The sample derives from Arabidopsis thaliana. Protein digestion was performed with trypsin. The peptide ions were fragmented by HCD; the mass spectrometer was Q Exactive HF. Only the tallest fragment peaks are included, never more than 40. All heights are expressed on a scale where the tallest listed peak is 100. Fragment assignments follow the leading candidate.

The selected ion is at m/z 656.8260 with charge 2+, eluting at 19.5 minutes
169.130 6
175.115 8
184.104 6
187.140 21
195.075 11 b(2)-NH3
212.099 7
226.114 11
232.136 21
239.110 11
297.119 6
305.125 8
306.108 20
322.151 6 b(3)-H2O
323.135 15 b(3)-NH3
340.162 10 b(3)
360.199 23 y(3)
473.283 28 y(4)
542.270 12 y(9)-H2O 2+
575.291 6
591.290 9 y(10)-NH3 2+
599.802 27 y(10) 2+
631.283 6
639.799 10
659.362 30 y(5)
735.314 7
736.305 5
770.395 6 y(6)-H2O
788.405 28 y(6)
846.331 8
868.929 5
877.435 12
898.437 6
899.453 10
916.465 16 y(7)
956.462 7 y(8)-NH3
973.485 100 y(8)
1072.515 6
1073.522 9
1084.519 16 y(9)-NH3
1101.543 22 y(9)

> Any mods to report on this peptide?
No, none to report.

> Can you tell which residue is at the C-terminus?
Arginine [R].

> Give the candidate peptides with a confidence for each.
NPQGQEWLQGR (prob. 99%)

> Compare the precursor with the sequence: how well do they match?
The mass error is +4.1 ppm, as the calculated m/z is 656.8233.